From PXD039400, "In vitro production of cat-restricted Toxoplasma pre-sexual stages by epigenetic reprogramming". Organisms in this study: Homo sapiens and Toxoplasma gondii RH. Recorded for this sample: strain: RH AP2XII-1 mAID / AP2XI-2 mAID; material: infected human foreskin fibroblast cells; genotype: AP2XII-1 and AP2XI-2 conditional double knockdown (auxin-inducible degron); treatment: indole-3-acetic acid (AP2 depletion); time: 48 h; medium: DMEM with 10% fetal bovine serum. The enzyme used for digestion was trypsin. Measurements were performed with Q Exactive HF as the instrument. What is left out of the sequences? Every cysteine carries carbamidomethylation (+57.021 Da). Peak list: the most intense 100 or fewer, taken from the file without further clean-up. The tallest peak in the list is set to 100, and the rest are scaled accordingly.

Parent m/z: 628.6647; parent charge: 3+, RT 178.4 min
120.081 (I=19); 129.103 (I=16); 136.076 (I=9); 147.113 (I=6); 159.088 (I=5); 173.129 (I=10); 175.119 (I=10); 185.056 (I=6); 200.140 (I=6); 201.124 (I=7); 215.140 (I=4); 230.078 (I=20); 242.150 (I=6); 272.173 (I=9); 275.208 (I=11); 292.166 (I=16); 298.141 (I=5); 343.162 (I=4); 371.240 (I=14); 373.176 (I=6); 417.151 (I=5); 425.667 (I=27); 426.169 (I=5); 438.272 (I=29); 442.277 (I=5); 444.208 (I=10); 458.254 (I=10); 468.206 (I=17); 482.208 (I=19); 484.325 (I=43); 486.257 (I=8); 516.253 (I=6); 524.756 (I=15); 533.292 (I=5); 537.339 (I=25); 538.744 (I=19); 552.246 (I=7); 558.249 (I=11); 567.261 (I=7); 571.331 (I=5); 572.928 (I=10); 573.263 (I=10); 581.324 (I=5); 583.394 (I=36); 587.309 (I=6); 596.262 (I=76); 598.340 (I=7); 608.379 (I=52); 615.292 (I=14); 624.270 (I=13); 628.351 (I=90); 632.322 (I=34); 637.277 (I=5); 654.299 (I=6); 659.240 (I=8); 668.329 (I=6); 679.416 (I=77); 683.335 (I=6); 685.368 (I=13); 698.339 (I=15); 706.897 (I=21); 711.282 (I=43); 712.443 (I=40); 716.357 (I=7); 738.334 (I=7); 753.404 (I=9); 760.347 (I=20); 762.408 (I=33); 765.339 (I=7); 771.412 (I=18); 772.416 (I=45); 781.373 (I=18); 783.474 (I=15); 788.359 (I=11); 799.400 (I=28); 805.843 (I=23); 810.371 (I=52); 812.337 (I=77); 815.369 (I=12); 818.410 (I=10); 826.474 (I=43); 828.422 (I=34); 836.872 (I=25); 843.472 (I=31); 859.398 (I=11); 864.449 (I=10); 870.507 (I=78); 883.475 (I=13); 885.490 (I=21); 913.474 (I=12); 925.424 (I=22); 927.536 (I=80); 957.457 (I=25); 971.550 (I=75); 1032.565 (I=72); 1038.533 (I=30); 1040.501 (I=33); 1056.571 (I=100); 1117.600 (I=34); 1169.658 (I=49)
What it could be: {"DNIEDKLETFAAVYKK": "secure, 99%"}
Modifications: none
Chemical formula: C85H134N20O28
Monoisotopic mass: 1882.9676 Da
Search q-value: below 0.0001
Source protein: 40S ribosomal protein S7 (BN1205_092410, B9PNL1)
Residues: 166-181
Species: Toxoplasma gondii
Observed mass: 1882.972 Da
Order not shown by the fragments: D1-N2, D5-K6
Identified fragments:
- Imm-F, 120.08
- y(1)-H2O, 129.10
- Imm-Y, 136.08
- y(1), 147.11
- b(2), 230.08
- AAV internal, 242.15
- y(2), 275.21
- b(3), 343.16
- y(3), 438.27
- IEDK internal, 486.26
- y(4), 537.34
- y(5), 608.38
- y(6), 679.42
- y(12)++, 706.90
- y(13)-H2O++, 762.41
- y(13)++, 771.41
- y(7), 826.47
- b(7), 828.42
- y(8), 927.54
- b(8), 957.46
- b(9)-H2O, 1040.50
- y(9), 1056.57
- y(10), 1169.66
Another precursor seems to contribute: TVNELQNLTSAEVIVPR/3 at m/z 628.35, with y(1) 175.12, b(2) 201.12, y(2) 272.17, y(3) 371.24, b(4) 444.21, y(4) 484.33, y(5) 583.39, y(7) 783.47, b(7) 799.40, y(8) 870.51, y(9) 971.55